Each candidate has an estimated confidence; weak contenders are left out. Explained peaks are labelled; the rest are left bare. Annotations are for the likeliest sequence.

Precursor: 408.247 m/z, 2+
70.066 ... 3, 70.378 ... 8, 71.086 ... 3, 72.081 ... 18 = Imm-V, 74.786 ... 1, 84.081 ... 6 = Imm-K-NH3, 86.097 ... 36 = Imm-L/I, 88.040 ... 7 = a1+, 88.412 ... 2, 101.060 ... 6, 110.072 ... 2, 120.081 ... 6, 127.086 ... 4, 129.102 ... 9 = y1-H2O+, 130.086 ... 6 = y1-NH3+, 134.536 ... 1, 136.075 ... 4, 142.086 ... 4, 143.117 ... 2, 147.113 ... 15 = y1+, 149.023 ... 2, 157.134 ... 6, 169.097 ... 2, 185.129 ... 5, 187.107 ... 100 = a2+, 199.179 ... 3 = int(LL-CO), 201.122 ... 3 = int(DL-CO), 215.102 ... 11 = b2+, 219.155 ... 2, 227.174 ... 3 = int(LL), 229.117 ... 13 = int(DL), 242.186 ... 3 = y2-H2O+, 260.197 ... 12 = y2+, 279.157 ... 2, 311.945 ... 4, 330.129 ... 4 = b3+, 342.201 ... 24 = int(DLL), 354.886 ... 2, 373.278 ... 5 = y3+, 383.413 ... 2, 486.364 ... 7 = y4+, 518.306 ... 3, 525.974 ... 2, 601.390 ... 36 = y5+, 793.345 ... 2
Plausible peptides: {"DVDLLIK": 0.99}
Molecular formula: C37H66N8O12
Theoretical neutral mass: 814.4800 Da
Bond coverage: 5 of 6
Residues whose order the peaks leave open: D1-V2

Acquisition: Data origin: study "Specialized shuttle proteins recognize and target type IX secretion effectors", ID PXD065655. Sample: Flavobacterium johnsoniae. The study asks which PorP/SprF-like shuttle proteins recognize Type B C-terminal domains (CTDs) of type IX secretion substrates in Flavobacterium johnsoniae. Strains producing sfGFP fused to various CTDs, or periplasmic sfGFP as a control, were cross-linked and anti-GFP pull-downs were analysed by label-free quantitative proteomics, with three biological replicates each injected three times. Conditions of this sample: strain: CJ1827 (streptomycin-resistant derivative of ATCC 17061); material: cell lysate; medium: Casitone Yeast Extract (CYE); extract: anti-GFP co-immunoprecipitation after DSSO cross-linking. Enzymatic digestion was performed using trypsin. The mass spectrometer was Q Exactive Plus. Processing: isotope clusters collapsed and converted to charge 1; other peaks left as measured.